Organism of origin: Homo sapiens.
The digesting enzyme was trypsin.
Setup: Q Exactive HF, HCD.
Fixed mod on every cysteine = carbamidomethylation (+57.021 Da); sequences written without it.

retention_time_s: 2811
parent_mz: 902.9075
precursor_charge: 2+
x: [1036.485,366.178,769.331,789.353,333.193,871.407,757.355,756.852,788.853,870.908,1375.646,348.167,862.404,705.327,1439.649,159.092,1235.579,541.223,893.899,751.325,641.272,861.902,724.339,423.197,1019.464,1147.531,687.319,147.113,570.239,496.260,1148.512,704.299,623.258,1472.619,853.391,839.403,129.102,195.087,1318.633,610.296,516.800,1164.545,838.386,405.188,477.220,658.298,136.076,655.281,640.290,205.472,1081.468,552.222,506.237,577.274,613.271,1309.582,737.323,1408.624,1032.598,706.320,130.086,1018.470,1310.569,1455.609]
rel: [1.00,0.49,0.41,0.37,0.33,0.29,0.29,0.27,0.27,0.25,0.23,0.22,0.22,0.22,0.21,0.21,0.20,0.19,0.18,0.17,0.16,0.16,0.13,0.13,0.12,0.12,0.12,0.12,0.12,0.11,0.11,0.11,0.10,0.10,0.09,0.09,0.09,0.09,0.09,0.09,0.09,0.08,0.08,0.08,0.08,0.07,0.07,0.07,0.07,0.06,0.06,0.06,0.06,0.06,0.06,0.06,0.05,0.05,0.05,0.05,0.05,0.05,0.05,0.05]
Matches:
1. EVHGM(+15.99)AQPSQNNYWK [0.99]
Elemental formula: C78H113N23O25S
Monoisotopic mass: 1803.7999 Da
Cleavages seen: 13 of 14
Protein match: Stromal cell-derived factor 2 (SDF2, Q99470)
Protein's organism: Homo sapiens
Neutral mass: 1803.800 Da
Residues whose order the peaks leave open: P8-S9
Marked peaks:
- 147.11: y1+
- 333.19: y2+
- 496.26: y3+
- 610.30: y4+
- 724.34: y5+
- 1036.49: y8+
- 1164.55: y9+
- 1235.58: y10+
- 1439.65: y12+
- 788.85: y13++
- 838.39: y14++
- 366.18: b3+
- 423.20: b4+
- 570.24: b5+
- 641.27: b6+
- 769.33: b7+
- 477.22: b9++
- 1081.47: b10+
- 1309.58: b12+
- 655.28: b12++
- 1472.62: b13+
- 129.10: y1-H2O+
- 130.09: y1-NH3+
- 1018.47: y8-H2O+
- 1019.46: y8-NH3+
- 1147.53: y9-NH3+
- 1375.65: y12-CH4SO+
- 756.85: y13-CH4SO++
- 348.17: b3-H2O+
- 405.19: b4-H2O+
- 506.24: b5-CH4SO+
- 552.22: b5-H2O+
- 577.27: b6-CH4SO+
- 623.26: b6-H2O+
- 705.33: b7-CH4SO+
- 751.33: b7-H2O+
- 1408.62: b13-CH4SO+
- 1455.61: b13-NH3+
- 870.91: precursor-CH4SO++
- 893.90: precursor-H2O++
- 195.09: int HG
- 704.30: int PSQNNY
- 136.08: immonium Y
- 159.09: immonium W
- 757.36: y13-CH4SO++ iso1
- 789.35: y13++ iso1
- 871.41: precursor-CH4SO++ iso1